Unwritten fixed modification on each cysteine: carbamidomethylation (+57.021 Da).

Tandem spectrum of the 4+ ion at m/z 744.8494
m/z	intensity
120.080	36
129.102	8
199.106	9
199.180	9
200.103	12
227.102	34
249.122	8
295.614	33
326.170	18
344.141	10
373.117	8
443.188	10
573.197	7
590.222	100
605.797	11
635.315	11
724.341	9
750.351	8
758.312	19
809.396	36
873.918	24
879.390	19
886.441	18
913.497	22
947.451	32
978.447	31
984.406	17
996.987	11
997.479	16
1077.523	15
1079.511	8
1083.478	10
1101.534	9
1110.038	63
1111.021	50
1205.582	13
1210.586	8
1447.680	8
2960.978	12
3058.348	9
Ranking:
  AQENM[+15.9949]PAPEVFEGINQQVVEDACKEK: high, 99%
Mods: oxidation on M5
Chemical formula: C125H198N34O46S2
Calculated mass: 2975.3641 Da
Share of listed intensity explained: 71%
Bonds covered: 15 of 25
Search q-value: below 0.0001
Source protein: Protein disulfide-isomerase A6 homolog (pdi-6, Q11067)
Protein's organism: Caenorhabditis elegans
Measured neutral mass: 2975.368 Da
Residues whose order the peaks leave open: A1-Q2, E3-N4, P6-A7, P8-E9, G13-I14, N15-Q16, A22-K26
Peaks accounted for: y5 635.315 | y6 +D 750.351 | y7 +E 879.390 | y8 +V 978.447 | y9 +V 1077.523 | y10 +Q 1205.582 | y12 +NQ 1447.680 | y12²⁺ 724.341 | y14²⁺ +GI 809.396 | y15²⁺ +E 873.918 | y16²⁺ +F 947.451 | y17²⁺ +V 996.987 | y19²⁺ +PE 1110.038 | b2 +AQ 200.103 | b4 +EN 443.188 | b5 +M[+15.9949] 590.222 | b7 +PA 758.312 | b9 +PE 984.406 | b10 +V 1083.478 | y1-H2O 129.102 | b5-NH3 573.197 | int. PE-CO 199.106 | int. PE 227.102 | int. PEV 326.170 | Imm-F 120.080

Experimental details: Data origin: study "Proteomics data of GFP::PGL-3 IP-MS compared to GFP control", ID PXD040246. The sample is from Caenorhabditis elegans. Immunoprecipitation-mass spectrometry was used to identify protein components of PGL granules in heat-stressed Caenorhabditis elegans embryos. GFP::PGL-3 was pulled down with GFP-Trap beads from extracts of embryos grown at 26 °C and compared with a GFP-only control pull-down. Experimental condition: material: embryos; treatment: heat stress (26 °C); extract: GFP-Trap immunoprecipitation. The digest was prepared with trypsin. Acquisition: HCD on Orbitrap Exploris 480.